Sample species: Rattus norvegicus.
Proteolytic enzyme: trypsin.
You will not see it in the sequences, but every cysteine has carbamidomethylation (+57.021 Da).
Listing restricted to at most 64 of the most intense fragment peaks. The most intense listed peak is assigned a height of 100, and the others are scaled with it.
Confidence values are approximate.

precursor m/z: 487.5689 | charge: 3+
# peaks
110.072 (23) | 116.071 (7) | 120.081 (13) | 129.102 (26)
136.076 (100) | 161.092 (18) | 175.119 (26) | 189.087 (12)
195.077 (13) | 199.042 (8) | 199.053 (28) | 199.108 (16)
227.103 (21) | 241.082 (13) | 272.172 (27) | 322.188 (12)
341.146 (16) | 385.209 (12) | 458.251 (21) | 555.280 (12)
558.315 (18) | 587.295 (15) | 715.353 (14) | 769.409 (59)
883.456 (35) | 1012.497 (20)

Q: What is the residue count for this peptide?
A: Number of residues: 12.

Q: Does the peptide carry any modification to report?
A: No, none.

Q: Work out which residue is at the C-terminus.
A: R, arginine.

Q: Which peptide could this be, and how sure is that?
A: TSYPENPNHVFR (confidence 0.99)

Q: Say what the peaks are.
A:
136.076 immonium Y
769.409 y(6)
883.456 y(7)
175.119 y(1)
110.072 immonium H
227.103 internal PE
1012.497 y(8)
161.092 a(2)
558.315 y(4)
199.108 internal PE-CO
341.146 internal PEN
120.081 immonium F
189.087 b(2)
385.209 y(6)^2
555.280 y(9)^2
322.188 y(2)

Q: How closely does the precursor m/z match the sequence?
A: That is an error of +0.3 ppm, since the calculated m/z is 487.5688.

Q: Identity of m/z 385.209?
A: The ion y(6)^2 gives the peak at m/z 385.209; it corresponds to the last 6 residues (PNHVFR), charge 2+.